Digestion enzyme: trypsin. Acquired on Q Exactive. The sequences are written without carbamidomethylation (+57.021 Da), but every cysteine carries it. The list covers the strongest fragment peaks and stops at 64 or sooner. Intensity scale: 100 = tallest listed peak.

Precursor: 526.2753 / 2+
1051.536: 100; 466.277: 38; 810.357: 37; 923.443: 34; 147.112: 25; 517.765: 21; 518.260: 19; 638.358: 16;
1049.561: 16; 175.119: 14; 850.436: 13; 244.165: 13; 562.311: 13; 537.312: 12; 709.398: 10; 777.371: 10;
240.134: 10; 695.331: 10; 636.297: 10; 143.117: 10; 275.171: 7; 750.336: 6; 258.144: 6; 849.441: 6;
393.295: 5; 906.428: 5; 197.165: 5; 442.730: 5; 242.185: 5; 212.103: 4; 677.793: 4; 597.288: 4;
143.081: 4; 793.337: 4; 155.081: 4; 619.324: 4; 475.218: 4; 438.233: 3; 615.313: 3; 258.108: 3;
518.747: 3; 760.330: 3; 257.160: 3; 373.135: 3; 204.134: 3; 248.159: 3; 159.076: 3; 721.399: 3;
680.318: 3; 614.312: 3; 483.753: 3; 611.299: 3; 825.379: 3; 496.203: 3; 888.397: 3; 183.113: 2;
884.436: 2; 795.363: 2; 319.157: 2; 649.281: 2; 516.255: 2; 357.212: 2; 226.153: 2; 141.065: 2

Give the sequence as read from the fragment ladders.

Precursor (2+) at m/z 526.2753: neutral mass 1050.536 Da.

y series (read from the C-terminus; start 19.018, water plus a proton):
y1 147.112: +128.094 = K
y2 275.171: +128.059 = Q
y3 438.233: +163.062 = Y
y5 695.331: +257.098 = a gap, perhaps A + W, or C(+57.02) + P, or E + Q
y6 810.357: +115.026 = D
y7 923.443: +113.086 = L/I
From the last y ion to the whole peptide (MH+): 128.10 = K

Reading the b ions from the N-terminus, with a proton (1.007) as the start:
b2 242.185: +241.178 = a gap, perhaps K + L/I
b3 357.212: +115.027 = D
b5 614.312: +257.100 = a gap, perhaps A + W, or C(+57.02) + P, or E + Q
b6 777.371: +163.059 = Y
Last b -> MH+ - H2O (whole peptide): 256.16 = a gap, perhaps K + Q

That gives KLD[gap 257.100]YQK; these steps do not settle the rest. Read L as L or I.

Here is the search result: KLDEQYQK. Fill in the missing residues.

Gap 257.100 -> EQ (257.101)
Its calculated mass is 1050.535 Da, and the precursor gives 1050.536.

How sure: almost certain
Annotated peaks: 147.112 is y1, 242.185 is b2, 257.160 is y2-H2O, 258.144 is y2-NH3, 275.171 is y2, 357.212 is b3, 373.135 is int. DEQ, 438.233 is y3, 597.288 is b5-NH3, 614.312 is b5, 695.331 is y5, 777.371 is b6, 793.337 is y6-NH3, 810.357 is y6, 923.443 is y7, 1051.536 is precursor